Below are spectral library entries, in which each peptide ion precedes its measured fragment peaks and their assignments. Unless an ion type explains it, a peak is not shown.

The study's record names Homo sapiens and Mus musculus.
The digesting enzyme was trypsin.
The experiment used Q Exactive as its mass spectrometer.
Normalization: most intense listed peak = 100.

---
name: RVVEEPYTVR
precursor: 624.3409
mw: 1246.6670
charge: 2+
mzs: [102.06, 112.09, 136.08, 157.11, 158.09, 175.12, 257.16, 274.19, 484.29, 585.34, 596.30, 613.33, 615.83, 635.35, 692.37, 764.40, 873.45, 893.44, 956.48, 974.49, 992.51, 1045.56, 1073.57, 1074.56, 1091.58]
intensities: [14, 10, 15, 16, 7, 67, 7, 5, 14, 8, 6, 34, 100, 35, 5, 13, 11, 6, 7, 12, 14, 12, 10, 6, 17]
ion: ["E immonium", "R-NH3 immonium", "Y immonium", "y1-H2O", "y1-NH3", "y1", "y2-NH3", "y2", "b4", "a5", "b5-NH3", "b5", "parent-NH3^2+", "y5", "b6-H2O", "y6", "b7", "y7", "b8-H2O", "b8", "y8", "a9", "b9", "y9-NH3", "y9"]
ID confidence: near certain